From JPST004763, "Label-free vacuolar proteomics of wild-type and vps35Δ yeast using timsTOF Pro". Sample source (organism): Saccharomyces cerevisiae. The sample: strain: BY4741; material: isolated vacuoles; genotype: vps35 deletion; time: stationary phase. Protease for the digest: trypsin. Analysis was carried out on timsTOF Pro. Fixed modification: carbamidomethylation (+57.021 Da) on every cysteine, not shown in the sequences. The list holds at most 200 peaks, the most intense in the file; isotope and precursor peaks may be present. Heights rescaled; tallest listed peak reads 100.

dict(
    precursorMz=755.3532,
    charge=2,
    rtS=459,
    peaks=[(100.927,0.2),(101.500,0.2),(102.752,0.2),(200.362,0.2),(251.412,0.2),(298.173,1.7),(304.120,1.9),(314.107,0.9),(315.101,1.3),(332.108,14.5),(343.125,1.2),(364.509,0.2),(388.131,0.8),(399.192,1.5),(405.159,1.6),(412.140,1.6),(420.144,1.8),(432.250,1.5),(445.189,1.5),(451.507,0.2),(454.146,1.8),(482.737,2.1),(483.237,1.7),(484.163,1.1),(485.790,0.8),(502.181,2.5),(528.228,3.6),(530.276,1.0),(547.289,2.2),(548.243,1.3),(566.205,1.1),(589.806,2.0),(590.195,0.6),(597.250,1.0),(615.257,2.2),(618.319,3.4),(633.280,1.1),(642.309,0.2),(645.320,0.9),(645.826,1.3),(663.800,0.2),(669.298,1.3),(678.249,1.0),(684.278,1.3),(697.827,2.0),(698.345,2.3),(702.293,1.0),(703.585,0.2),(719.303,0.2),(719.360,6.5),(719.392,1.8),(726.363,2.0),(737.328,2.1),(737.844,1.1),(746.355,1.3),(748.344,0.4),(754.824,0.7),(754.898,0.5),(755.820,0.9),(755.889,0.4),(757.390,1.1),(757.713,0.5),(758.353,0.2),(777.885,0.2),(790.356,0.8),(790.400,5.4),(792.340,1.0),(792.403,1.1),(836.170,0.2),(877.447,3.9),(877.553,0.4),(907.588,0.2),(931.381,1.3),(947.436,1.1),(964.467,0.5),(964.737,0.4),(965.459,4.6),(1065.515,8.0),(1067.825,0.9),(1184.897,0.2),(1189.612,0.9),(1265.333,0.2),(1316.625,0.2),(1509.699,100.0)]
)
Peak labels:
* 432.25 = y3 +REK
* 547.29 = y4 +D
* 618.32 = y5 +A
* 719.36 = y6 +T
* 790.40 = y7 +A
* 877.45 = y8 +S
* 964.47 = y9 +S
* 482.74 = y9^2
* 1065.52 = y10 +T
* 589.81 = y11^2 +L
* 697.83 = y13^2 +SE
* 332.11 = b3 +DSE
* 445.19 = b4 +L
* 633.28 = b6 +TS
* 947.44 = y9-17
* 645.32 = y12-18^2
* 528.23 = b5-18
* 615.26 = b6-18
* 702.29 = b7-18
* 304.12 = a3
* 746.36 = prec-18^2
* 1509.70 = prec
* 483.24 = y9^2 M+1
* 645.83 = y12-18^2 M+1
Call: DSELTSSATADREK, almost certain, 99%
Modified residues: none; Theoretical neutral mass: 1508.6954 Da; Explained intensity: 75%; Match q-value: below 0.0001; From protein: Ras-like protein 1 (RAS1, P01119); Residues: 193-206; Species: Saccharomyces cerevisiae